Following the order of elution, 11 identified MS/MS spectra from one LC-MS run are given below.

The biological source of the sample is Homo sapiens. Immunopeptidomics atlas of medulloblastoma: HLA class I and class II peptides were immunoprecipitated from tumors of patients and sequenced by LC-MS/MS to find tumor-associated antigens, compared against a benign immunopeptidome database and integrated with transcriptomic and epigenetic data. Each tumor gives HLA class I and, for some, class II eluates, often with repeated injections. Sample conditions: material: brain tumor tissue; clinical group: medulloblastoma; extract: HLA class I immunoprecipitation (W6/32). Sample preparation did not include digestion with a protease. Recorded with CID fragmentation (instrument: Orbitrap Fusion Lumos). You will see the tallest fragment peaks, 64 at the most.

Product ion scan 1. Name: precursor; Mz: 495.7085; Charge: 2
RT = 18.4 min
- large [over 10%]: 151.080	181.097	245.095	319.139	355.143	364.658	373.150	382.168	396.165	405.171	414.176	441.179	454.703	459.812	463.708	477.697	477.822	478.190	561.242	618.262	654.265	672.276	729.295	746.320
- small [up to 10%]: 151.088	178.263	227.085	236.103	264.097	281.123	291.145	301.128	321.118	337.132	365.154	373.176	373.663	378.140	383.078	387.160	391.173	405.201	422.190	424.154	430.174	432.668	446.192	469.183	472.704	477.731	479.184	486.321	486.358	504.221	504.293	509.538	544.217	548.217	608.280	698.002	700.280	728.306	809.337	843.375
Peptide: M(+15.99)PQGGGQHY [secure]
Annotation: 319.139 y(2), 504.221 y(4), 561.242 y(5), 281.123 y(5)^2, 618.262 y(6), 746.320 y(7), 373.663 y(7)^2, 843.375 y(8), 422.190 y(8)^2, 245.095 b(2), 373.150 b(3), 430.174 b(4), 544.217 b(6), 672.276 b(7), 809.337 b(8), 405.171 b(8)^2, 301.128 y(2)-H2O, 729.295 y(7)-NH3, 365.154 y(7)-NH3^2, 181.097 b(2)-CH4SO, 227.085 b(2)-H2O, 355.143 b(3)-H2O, 469.183 b(5)-H2O, 608.280 b(7)-CH4SO, 654.265 b(7)-H2O, 396.165 b(8)-H2O^2, 463.708 precursor-CH4SO^2

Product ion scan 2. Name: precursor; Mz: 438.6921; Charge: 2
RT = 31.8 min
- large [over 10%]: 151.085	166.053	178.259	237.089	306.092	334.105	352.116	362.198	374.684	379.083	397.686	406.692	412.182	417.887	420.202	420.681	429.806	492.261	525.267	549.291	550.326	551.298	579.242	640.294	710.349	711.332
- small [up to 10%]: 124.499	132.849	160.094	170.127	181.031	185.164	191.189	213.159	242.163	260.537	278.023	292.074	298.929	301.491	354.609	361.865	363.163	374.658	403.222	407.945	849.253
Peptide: APEGGLDAM(+15.99) [secure]
Annotation: 166.053 y(1), 237.089 y(2), 352.116 y(3), 579.242 y(6), 412.182 b(5), 525.267 b(6), 640.294 b(7), 711.332 b(8), 334.105 y(3)-H2O, 151.085 b(2)-H2O, 406.692 precursor-CH4SO^2

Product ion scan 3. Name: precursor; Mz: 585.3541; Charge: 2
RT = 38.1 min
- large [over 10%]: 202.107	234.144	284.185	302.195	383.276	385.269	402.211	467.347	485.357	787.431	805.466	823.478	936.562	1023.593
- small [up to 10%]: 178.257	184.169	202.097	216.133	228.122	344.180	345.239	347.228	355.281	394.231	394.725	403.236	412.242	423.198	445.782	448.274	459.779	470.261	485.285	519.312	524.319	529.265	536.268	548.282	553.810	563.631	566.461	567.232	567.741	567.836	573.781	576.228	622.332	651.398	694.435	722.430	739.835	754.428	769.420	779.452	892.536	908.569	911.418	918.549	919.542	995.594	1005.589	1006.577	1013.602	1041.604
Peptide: RLLPGNATISK [secure]
Annotation: 234.144 y(2), 347.228 y(3), 448.274 y(4), 519.312 y(5), 787.431 y(8), 1013.602 y(10), 383.276 b(3), 651.398 b(6), 722.430 b(7), 823.478 b(8), 412.242 b(8)^2, 936.562 b(9), 1023.593 b(10), 216.133 y(2)-H2O, 769.420 y(8)-H2O, 995.594 y(10)-H2O, 805.466 b(8)-H2O, 403.236 b(8)-H2O^2, 918.549 b(9)-H2O, 919.542 b(9)-NH3, 459.779 b(9)-H2O^2, 1005.589 b(10)-H2O, 355.281 a(3), 694.435 a(7), 908.569 a(9)

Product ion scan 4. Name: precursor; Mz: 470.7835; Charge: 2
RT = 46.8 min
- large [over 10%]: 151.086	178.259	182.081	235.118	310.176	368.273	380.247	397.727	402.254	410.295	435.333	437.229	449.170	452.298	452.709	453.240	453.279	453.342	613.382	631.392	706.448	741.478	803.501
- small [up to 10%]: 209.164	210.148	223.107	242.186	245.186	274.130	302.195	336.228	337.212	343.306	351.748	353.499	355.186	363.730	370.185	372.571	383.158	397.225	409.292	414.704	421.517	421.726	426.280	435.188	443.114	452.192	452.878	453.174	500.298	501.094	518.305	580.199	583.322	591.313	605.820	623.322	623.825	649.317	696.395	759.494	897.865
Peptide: HPGLILKY [secure]
Annotation: 182.081 y(1), 310.176 y(2), 706.448 y(6), 803.501 y(7), 402.254 y(7)^2, 235.118 b(2), 518.305 b(5), 631.392 b(6), 380.247 b(7)^2, 274.130 b(3)-H2O, 500.298 b(5)-H2O, 613.382 b(6)-H2O, 741.478 b(7)-H2O, 242.186 internal-LK

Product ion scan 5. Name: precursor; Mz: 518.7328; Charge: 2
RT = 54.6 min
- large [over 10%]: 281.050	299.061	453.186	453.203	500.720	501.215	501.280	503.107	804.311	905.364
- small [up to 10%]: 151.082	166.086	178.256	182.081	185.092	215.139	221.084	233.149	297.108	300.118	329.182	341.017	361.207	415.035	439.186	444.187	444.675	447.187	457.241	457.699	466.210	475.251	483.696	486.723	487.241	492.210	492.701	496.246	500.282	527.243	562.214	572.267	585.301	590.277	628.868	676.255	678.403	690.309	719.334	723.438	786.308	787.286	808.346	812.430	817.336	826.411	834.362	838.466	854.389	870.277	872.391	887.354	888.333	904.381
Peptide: SPDFDNQTL [secure]
Annotation: 233.149 y(2), 361.207 y(3), 475.251 y(4), 590.277 y(5), 185.092 b(2), 300.118 b(3), 447.187 b(4), 562.214 b(5), 676.255 b(6), 804.311 b(7), 905.364 b(8), 215.139 y(2)-H2O, 457.241 y(4)-H2O, 572.267 y(5)-H2O, 719.334 y(6)-H2O, 834.362 y(7)-H2O, 786.308 b(7)-H2O, 787.286 b(7)-NH3, 887.354 b(8)-H2O, 888.333 b(8)-NH3

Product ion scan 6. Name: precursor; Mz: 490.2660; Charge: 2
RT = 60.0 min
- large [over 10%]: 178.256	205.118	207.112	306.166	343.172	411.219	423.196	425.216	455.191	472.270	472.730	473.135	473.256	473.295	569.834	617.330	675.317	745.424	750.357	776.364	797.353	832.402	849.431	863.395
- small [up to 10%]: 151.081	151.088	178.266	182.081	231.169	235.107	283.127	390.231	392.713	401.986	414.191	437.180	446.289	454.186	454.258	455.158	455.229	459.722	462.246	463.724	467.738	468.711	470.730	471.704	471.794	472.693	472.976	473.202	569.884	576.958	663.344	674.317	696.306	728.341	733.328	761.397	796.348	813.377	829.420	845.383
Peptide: AYKPPGFSL [probable]
Annotation: 617.330 y(6), 745.424 y(7), 235.107 b(2), 761.397 b(7), 207.112 a(2)

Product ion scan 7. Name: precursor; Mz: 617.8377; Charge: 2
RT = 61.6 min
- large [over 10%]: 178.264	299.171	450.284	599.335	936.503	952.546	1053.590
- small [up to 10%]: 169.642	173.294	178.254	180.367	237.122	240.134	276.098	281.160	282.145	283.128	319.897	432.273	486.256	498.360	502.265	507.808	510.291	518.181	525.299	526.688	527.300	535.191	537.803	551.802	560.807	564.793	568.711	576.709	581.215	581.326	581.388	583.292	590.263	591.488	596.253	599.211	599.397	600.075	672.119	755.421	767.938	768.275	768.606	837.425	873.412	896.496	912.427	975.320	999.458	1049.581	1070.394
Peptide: NALPDTLKVTY [secure]
Annotation: 283.128 y(2), 510.291 y(4), 936.503 y(8), 1049.581 y(9), 525.299 y(9)^2, 560.807 y(10)^2, 299.171 b(3), 952.546 b(9), 1053.590 b(10), 527.300 b(10)^2, 551.802 y(10)-H2O^2, 281.160 b(3)-H2O, 282.145 b(3)-NH3

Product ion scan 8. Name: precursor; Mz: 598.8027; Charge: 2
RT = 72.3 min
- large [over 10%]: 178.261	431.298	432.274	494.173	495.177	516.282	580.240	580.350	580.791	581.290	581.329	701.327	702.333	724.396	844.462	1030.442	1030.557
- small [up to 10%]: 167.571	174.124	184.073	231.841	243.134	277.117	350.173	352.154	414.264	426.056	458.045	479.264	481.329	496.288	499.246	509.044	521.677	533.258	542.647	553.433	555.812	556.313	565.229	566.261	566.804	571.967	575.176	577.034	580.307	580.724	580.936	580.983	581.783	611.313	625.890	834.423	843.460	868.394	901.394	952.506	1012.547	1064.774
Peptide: M(+15.99)PDLLDINHL [probable]
Annotation: 496.288 y(4), 611.313 y(5), 724.396 y(6), 952.506 y(8), 701.327 b(6), 533.258 b(9)^2, 479.264 y(4)-NH3, 516.282 y(9)-H2O^2, 566.804 precursor-CH4SO^2

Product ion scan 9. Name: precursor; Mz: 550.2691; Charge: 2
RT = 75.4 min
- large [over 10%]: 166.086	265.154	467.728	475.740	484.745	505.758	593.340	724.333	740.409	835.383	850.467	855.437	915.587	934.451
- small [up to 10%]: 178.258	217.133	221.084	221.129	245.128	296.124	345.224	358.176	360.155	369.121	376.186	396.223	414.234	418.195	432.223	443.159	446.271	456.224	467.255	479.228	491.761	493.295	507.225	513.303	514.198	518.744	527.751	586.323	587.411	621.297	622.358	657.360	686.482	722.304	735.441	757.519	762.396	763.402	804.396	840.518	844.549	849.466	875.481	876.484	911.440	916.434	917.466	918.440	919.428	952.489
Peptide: YSINEDLVF [probable]
Annotation: 166.086 y(1), 265.154 y(2), 722.304 b(6), 835.383 b(7), 934.451 b(8), 916.434 b(8)-H2O
Probably co-isolated: FPDFFTRVA/2 at m/z 550.28, with 245.128 b(2), 345.224 y(3), 360.155 b(3), 446.271 y(4), 507.225 b(4), 593.340 y(5), 740.409 y(6), 855.437 y(7), 911.440 b(7), 952.489 y(8)

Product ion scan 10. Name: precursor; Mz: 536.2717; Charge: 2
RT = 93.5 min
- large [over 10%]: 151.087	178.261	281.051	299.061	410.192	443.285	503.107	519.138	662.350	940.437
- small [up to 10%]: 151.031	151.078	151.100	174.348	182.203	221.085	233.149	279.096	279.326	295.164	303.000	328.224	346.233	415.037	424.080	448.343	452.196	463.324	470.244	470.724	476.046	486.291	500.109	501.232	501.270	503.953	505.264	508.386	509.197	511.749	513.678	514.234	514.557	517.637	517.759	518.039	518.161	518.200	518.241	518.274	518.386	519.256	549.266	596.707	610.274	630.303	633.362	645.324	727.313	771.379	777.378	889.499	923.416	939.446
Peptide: TYGNLLDYL [probable]
Annotation: 295.164 y(2), 410.192 y(3), 549.266 b(5), 662.350 b(6), 777.378 b(7), 940.437 b(8), 505.264 y(4)-H2O, 645.324 b(6)-NH3, 923.416 b(8)-NH3

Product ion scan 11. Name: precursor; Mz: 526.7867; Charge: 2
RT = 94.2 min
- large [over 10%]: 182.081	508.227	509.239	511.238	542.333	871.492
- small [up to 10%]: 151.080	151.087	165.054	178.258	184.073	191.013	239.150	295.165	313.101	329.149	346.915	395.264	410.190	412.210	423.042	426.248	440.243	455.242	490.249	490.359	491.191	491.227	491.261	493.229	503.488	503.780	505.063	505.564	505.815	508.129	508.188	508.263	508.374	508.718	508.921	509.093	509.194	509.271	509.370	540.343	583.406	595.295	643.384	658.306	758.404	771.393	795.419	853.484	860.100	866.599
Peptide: LPALFTDLY [secure]
Annotation: 182.081 y(1), 295.165 y(2), 410.190 y(3), 511.238 y(4), 658.306 y(5), 771.393 y(6), 395.264 b(4), 542.333 b(5), 643.384 b(6), 758.404 b(7), 871.492 b(8), 493.229 y(4)-H2O, 853.484 b(8)-H2O